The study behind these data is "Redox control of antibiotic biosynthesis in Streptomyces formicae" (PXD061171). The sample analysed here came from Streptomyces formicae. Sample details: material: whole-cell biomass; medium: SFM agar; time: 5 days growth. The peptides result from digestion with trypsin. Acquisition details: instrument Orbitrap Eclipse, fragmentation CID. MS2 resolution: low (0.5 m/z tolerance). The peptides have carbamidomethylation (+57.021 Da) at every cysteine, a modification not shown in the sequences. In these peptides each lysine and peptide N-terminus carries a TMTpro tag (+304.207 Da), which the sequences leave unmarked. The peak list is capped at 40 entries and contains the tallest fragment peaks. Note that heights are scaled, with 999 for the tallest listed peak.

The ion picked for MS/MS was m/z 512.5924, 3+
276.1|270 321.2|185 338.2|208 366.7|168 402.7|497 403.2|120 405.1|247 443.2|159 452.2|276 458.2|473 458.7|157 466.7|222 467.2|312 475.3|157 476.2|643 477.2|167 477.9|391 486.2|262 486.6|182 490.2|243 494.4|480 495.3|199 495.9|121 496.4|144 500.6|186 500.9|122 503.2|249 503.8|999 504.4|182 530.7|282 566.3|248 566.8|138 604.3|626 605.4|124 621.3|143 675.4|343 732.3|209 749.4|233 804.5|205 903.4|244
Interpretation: VAEAEQQADDR (confidence 0.99)
Theoretical neutral mass: 1534.7548 Da; Protein: Antitoxin (KY5_3307, A0A291QA23); Residues: 38-48; Species: Streptomyces formicae; Measured neutral mass: 1534.755 Da
Assignments:
y4: 476.2
y5 or b3: 604.3
b5++: 402.7
b4: 675.4
b8++: 566.3
y3: 405.1
y8++ or b6++: 466.7
y6: 732.3
b5: 804.5
y6++: 366.7
y4 isotope: 477.2
b2: 475.3